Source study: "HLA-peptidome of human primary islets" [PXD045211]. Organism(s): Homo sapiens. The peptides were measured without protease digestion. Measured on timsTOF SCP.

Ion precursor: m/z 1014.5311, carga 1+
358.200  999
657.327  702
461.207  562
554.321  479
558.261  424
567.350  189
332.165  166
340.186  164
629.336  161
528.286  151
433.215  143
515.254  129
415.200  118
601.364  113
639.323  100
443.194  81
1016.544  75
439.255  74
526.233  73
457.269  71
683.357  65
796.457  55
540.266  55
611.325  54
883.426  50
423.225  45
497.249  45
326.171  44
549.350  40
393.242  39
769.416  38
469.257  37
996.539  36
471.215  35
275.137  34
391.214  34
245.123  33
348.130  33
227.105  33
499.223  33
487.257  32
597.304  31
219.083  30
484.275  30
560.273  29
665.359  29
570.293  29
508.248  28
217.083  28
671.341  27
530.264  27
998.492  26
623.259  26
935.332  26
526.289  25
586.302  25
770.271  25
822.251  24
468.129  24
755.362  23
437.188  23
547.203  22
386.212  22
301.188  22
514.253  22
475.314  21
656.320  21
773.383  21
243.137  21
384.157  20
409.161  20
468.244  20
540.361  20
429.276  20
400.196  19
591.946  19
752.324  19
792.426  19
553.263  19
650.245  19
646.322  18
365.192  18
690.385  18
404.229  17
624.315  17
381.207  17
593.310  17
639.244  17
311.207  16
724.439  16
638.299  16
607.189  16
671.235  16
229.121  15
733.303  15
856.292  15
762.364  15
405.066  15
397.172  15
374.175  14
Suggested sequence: SMLEPVPEL
ID confidence: firm
Modifications: none
Precursor mass error: +13.3 ppm
Matched intensity: 64%
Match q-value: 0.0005
Protein: Ubiquitin conjugation factor E4 B (UBE4B, O95155)
Location: 1278-1286
Residues the ladder does not order: S1-M2, P7-E8
Identified fragments:
mz,ion
219.08,b2
227.11,int(EP)
243.14,y2-H2O
326.17,int(EPV)
332.17,b3
340.19,y3-H2O
358.20,y3
374.18,int(MLE)
423.23,int(EPVP)
433.22,a4
439.26,y4-H2O
443.19,b4-H2O
457.27,y4
461.21,b4
530.26,a5
554.32,y5
558.26,b5
629.34,a6
639.32,b6-H2O
657.33,b6
665.36,y6-H2O
683.36,y6
796.46,y7
883.43,b8